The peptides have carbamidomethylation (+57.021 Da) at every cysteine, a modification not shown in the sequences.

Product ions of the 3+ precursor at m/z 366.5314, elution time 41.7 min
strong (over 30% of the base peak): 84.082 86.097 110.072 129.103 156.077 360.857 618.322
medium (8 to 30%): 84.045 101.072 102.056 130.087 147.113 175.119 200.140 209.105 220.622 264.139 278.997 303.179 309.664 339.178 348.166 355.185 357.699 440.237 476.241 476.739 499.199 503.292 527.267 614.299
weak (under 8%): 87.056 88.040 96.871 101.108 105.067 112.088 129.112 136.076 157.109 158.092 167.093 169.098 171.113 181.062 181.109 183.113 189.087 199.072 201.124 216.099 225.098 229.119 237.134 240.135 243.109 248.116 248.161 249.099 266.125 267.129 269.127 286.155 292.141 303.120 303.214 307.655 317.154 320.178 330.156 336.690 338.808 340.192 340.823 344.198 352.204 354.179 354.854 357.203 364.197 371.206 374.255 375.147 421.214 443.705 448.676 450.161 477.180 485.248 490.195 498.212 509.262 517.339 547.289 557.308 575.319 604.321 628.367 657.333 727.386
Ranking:
#1 KQNLSSHQR (almost certain, 99%)
Mods: none; Monoisotopic mass: 1096.5738 Da; Precursor mass error: -1.3 ppm; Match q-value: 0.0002; Source protein: SWI/SNF global transcription activator complex subunit SWP82 (SWP82, P43554); Protein positions: 217-225; Organism: Saccharomyces cerevisiae; Stretches of unproven order: none
Peak annotations: K-NH3 immonium at 84.082, L/I immonium at 86.097, H immonium at 110.072, p-NH3 3+ at 360.857, y1 at 175.119, y5 at 614.299, y8-NH3 2+ at 476.739, y2 at 303.179, y4 at 527.267, y3 2+ at 220.622, Q-NH3 immonium at 84.045, y3 at 440.237, y8-H2O 2+ at 476.241, y4 2+ at 264.139, Q immonium at 101.072, y6-H2O 2+ at 355.185, b3-NH3 at 354.179, R-NH3 immonium at 112.088, b2-NH3 at 240.135, a1 at 101.108, y7 2+ at 421.214, y8 2+ at 485.248, y6 2+ at 364.197, y5 2+ at 307.655, y2-NH3 at 286.155, R immonium at 129.112, y1-NH3 at 158.092, N immonium at 87.056, y6 at 727.386, y4-H2O at 509.262, y1-H2O at 157.109, b3 at 371.206

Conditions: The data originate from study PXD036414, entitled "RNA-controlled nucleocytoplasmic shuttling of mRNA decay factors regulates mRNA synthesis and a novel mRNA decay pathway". Origin (species): Saccharomyces cerevisiae. The sample: treatment: anti-FLAG pull-down (bait Xrn1-FLAG); extract: SDS-PAGE in-gel tryptic digest. Cleaved with trypsin. Spectra were acquired by HCD fragmentation; the instrument was Q Exactive.